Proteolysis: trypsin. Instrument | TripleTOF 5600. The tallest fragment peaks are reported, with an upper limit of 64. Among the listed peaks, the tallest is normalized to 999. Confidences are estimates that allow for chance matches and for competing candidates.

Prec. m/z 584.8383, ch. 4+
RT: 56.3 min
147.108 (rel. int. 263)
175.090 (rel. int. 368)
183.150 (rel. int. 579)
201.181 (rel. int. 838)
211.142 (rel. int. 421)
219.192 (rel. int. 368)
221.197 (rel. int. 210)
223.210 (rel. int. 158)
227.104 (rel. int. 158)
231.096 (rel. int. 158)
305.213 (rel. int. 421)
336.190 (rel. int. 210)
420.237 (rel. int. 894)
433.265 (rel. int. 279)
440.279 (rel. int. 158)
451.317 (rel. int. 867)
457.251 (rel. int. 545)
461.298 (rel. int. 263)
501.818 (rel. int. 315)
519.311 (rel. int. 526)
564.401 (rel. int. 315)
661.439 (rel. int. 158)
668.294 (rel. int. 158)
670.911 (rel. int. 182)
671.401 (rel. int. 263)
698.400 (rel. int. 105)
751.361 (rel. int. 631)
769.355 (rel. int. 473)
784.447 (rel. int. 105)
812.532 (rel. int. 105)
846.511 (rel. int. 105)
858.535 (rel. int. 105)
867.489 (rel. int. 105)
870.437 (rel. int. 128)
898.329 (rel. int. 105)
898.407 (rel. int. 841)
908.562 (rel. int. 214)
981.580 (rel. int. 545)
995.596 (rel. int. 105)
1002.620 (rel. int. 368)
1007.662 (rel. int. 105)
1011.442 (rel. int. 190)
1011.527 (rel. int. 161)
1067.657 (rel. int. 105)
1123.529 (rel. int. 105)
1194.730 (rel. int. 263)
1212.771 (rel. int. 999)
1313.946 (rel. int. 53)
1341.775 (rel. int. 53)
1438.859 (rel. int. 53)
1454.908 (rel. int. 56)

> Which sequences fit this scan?
[iTRAQ8plex]-DVC[Methylthio]TELLPLIK[iTRAQ8plex]PQGR [secure]

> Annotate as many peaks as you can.
y4+ 457.251
y6+ 1002.620
y6++ 501.818
y8+ 1212.771
b1+ 420.237
b2+ 519.311
b3+ 668.294
b4+ 769.355
b5+ 898.407
whole tag 305.213

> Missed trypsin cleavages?
None.

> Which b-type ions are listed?
b1, b2, b3, b4 and b5.